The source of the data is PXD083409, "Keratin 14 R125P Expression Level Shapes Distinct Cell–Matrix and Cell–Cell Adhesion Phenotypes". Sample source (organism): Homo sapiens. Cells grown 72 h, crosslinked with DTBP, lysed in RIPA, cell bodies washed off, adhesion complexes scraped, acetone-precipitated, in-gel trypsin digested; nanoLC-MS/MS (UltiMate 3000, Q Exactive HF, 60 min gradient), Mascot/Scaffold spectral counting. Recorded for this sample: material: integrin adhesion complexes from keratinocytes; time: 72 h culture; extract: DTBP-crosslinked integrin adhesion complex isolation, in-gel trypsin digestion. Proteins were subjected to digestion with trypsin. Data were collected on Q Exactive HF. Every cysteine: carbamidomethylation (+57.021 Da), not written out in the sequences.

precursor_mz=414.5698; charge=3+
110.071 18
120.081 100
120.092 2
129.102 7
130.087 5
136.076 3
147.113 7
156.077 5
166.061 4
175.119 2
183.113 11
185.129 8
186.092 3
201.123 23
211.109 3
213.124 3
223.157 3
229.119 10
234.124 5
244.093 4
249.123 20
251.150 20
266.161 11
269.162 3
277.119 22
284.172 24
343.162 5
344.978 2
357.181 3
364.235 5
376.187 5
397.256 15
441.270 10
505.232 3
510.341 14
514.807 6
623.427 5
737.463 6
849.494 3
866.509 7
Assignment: FEVENLILHK
Certainty: very strong, 99%
Lower-ranked matches: none in contention
Error: +4.8 ppm
Intensity explained: 82%
From protein: Urokinase-type plasminogen activator (PLAU, P00749)
Protein positions: 254-263
Species: Homo sapiens
Neutral mass: 1240.688 Da
Order not fixed by the main ion series: F1-E2
Explained peaks: imm. H at 110.071, imm. F at 120.081, y1-H2O at 129.102, y1-NH3 at 130.087, y1 at 147.113, internal EV-CO at 201.123, internal EV-H2O at 211.109, internal LH-CO at 223.157, internal EV at 229.119, internal EN at 244.093, a2 at 249.123, internal LH at 251.150, y2-H2O at 266.161, b2 at 277.119, y2 at 284.172, internal VEN at 343.162, internal ILH at 364.235, b3 at 376.187, y3 at 397.256, b4 at 505.232, y4 at 510.341, y5 at 623.427, y6 at 737.463, y7 at 866.509